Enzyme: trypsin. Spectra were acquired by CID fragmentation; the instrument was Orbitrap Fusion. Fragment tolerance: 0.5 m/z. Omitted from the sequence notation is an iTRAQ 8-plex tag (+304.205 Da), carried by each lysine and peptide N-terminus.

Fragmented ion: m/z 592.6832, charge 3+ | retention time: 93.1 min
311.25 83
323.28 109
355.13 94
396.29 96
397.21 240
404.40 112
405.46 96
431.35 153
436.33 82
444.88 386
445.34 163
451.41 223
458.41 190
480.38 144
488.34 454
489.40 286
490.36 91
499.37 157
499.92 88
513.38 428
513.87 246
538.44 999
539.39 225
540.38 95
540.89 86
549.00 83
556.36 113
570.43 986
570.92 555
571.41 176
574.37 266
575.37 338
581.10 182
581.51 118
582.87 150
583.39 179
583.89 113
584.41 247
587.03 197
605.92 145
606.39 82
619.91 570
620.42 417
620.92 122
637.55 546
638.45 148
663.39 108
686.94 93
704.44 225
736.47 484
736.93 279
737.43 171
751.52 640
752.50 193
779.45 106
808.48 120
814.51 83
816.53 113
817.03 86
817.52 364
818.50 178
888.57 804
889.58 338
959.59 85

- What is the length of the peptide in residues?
  Residues: 10.

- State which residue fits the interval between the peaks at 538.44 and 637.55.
  Gap: 99.11 | Match: valine (V) | Residue mass: 99.07

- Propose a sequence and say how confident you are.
  - VNWLAHNVSK	very strong

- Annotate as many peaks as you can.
  b1	404.40
y5^2 or b5^2	444.88
y1	451.41
y6^2	480.38
b6^2	513.38
y2	538.44
y2 M+1	539.39
b7^2	570.43
precursor-18^3	587.03
b8^2	619.91
y3	637.55
y3 M+1	638.45
b9^2	663.39
y9^2	686.94
b3	704.44
y4	751.52
y4 M+1	752.50
b4	817.52
b4 M+1	818.50
y5 or b5	888.57
y6	959.59

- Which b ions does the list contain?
  b1, b3, b4, b6, b7, b8 and b9.

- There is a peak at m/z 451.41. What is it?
  m/z 451.41 corresponds to y1, i.e. the last residue (K), charge 1+.

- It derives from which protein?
  Phosphatidylinositol 4,5-bisphosphate 3-kinase catalytic subunit delta isoform (Pik3cd, O35904), residues 1030 to 1039; the same sequence is also encoded elsewhere (other genes: 1).